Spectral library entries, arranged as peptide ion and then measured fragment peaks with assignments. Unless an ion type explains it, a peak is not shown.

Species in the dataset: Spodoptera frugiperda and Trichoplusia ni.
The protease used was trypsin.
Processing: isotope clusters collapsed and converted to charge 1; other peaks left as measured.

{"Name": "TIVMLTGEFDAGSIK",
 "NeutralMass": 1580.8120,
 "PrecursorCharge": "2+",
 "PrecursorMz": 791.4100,
 "moz": [120.081, 129.102, 130.086, 147.113, 187.144, 215.139, 314.207, 427.238, 475.287, 923.450, 1024.495, 1137.574],
 "int": [100, 63, 23, 64, 58, 56, 25, 22, 14, 17, 20, 10],
 "assignment": ["F immonium", "y1-H2O+", "y1-NH3+", "y1+", "a2+", "b2+", "b3+", "b4-H2O+", "y5+", "y9+", "y10+", "y11+"]}
ID confidence: 0.99

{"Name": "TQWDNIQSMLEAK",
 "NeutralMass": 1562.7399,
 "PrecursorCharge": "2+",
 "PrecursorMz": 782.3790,
 "moz": [129.102, 130.086, 147.113, 159.092, 200.139, 201.123, 202.117, 212.103, 218.150, 230.113, 329.184, 347.195, 460.272, 591.318, 678.348, 789.380, 806.411, 919.490, 1033.532, 1148.559, 1334.642],
 "int": [40, 18, 29, 44, 21, 42, 10, 34, 32, 100, 25, 19, 24, 11, 30, 20, 23, 11, 9, 17, 24],
 "assignment": ["y1-H2O+", "y1-NH3+", "y1+", "W immonium", "y2-H2O+", "y2-NH3+", "a2+", "b2-H2O+", "y2+", "b2+", "y3-H2O+", "y3+", "y4+", "y5+", "y6+", "y7-NH3+", "y7+", "y8+", "y9+", "y10+", "y11+"]}
ID confidence: 0.99

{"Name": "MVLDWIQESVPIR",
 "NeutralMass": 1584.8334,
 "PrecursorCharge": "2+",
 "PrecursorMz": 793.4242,
 "moz": [159.092, 175.119, 183.149, 185.164, 201.124, 203.121, 211.144, 213.159, 229.118, 231.116, 274.119, 288.203, 302.113, 328.186, 344.203, 368.229, 385.256, 415.197, 459.227, 484.324, 571.357, 617.310, 645.303, 700.399, 810.449, 811.434, 828.457, 941.540, 1127.619, 1242.646, 1355.730],
 "int": [31, 27, 9, 5, 8, 100, 7, 4, 9, 60, 5, 4, 13, 9, 5, 19, 54, 21, 17, 12, 29, 4, 7, 25, 5, 10, 81, 61, 51, 52, 36],
 "assignment": ["W immonium", "y1+", "int. PI-CO", "int. VL-CO", "int. LD-CO", "a2+", "int. PI", "int. VL", "int. LD", "b2+", "int. DW-CO", "y2+", "int. DW", "int. VLD", "b3+", "y3-NH3+", "y3+", "int. LDW", "b4+", "y4+", "y5+", "a5+", "b5+", "y6+", "y7-H2O+", "y7-NH3+", "y7+", "y8+", "y9+", "y10+", "y11+"]}
ID confidence: 0.99

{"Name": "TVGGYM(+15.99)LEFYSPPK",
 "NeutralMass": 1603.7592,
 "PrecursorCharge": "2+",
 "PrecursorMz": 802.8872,
 "moz": [120.081, 129.102, 130.086, 136.076, 147.113, 157.097, 173.128, 185.092, 201.123, 226.154, 244.165, 258.144, 278.113, 323.208, 341.218, 425.148, 428.249, 591.312, 738.388, 867.424, 980.514, 1340.656],
 "int": [44, 37, 14, 86, 26, 6, 100, 6, 27, 9, 25, 12, 10, 5, 83, 7, 18, 5, 12, 14, 15, 12],
 "assignment": ["F immonium", "y1-H2O+", "y1-NH3+", "Y immonium", "y1+", "int. VG", "a2+", "int. SP", "b2+", "y2-H2O+", "y2+", "b3+", "int. GGY", "y3-H2O+", "y3+", "int. GGYM(+15.99)", "y4+", "y5+", "y6+", "y7+", "y8+", "y12-CH4SO+"]}
ID confidence: 0.99

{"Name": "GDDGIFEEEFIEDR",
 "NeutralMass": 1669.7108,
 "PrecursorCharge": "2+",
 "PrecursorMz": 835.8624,
 "moz": [120.081, 143.118, 145.061, 158.092, 171.113, 173.056, 175.119, 231.061, 241.083, 249.123, 259.091, 270.072, 277.118, 286.140, 288.082, 290.146, 327.093, 345.104, 406.161, 419.188, 430.193, 440.177, 458.188, 515.246, 532.274, 535.203, 587.244, 679.341, 790.370, 808.383, 919.413, 937.425, 1048.457, 1066.468, 1195.521, 1213.537, 1326.620, 1383.639],
 "int": [20, 10, 7, 3, 5, 25, 46, 2, 2, 6, 4, 8, 11, 10, 16, 23, 21, 26, 6, 14, 28, 3, 6, 2, 9, 4, 2, 21, 3, 19, 5, 31, 9, 36, 4, 100, 4, 3],
 "assignment": ["F immonium", "int. GI-CO", "a2+", "y1-NH3+", "int. GI", "b2+", "y1+", "int. DD", "int. EE-H2O", "int. FE-CO", "int. EE", "b3-H2O+", "int. FE", "int. DGI", "b3+", "y2+", "b4-H2O+", "b4+", "int. FEE", "y3+", "a5+", "b5-H2O+", "b5+", "y4-NH3+", "y4+", "int. FEEE", "b6-H2O+", "y5+", "y6-H2O+", "y6+", "y7-H2O+", "y7+", "y8-H2O+", "y8+", "y9-H2O+", "y9+", "y10+", "y11+"]}
ID confidence: 0.99